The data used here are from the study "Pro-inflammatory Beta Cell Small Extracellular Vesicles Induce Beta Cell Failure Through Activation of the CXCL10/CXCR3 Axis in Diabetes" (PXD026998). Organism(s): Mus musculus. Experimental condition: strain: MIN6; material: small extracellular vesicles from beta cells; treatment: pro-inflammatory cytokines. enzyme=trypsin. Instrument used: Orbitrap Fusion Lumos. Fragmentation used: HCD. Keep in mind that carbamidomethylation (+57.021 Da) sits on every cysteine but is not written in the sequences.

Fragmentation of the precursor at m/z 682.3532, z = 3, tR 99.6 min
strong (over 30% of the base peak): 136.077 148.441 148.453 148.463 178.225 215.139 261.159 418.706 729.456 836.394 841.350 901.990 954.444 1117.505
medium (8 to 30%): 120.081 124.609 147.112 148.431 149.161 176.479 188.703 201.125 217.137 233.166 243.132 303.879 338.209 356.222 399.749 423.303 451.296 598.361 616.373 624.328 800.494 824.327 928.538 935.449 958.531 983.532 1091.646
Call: ELLIFLAQYLCNEYQK
Confidence: very strong
Modifications: only the fixed ones; Formula: C95H145N21O27S; Theoretical neutral mass: 2044.0339 Da; Cleavages seen: 9 of 15; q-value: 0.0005; Protein's organism: Mus musculus; Precursor neutral mass: 2044.038 Da
Labelled peaks: y1 147.112, y6 841.350, y7 954.444, y8 1117.505, b2 243.132, b3 356.222, b5 616.373, b6 729.456, b7 800.494, b8 928.538, y6-NH3 824.327, b3-H2O 338.209, b4-H2O 451.296, b5-H2O 598.361, a2 215.139, int(IF-CO) 233.166, int(IF) 261.159, imm(F) 120.081, imm(Y) 136.077